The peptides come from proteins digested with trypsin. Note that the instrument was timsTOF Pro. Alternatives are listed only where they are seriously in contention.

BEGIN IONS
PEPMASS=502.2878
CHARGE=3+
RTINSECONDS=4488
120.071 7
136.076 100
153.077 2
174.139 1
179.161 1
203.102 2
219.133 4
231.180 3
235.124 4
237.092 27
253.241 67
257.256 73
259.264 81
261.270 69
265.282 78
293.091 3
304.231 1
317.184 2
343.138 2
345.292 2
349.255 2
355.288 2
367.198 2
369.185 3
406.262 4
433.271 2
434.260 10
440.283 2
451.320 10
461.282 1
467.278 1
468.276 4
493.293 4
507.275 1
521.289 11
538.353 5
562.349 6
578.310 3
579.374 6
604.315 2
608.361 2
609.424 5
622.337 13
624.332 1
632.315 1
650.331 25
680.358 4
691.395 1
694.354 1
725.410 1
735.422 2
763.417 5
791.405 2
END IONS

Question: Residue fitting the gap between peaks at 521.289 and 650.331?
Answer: Gap of 129.042 observed, consistent with residue mass 129.043 for glutamate (E).

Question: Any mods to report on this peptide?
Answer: Yes, list a TMTpro tag on the N-terminus and a TMTpro tag on K7.

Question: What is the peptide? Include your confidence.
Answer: [TMTpro]-ESELYQK[TMTpro] (very high)

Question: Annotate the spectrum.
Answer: 136.076 is Imm-Y | 650.331 is b3 | 622.337 is a3 | 521.289 is b2 | 451.320 is y1 | 434.260 is b1 | 579.374 is y2 | 562.349 is y2-NH3 | 763.417 is b4 | 493.293 is a2 | 406.262 is a1 | 735.422 is a4 | 632.315 is b3-H2O | 725.410 is y3-NH3

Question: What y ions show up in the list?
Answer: y1 and y2.

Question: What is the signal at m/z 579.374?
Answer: The peak at m/z 579.374 belongs to y2, i.e. the last 2 residues (QK), charge 1+.

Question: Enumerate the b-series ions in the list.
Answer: b1, b2, b3 and b4.

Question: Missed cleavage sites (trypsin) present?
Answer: The peptide contains none.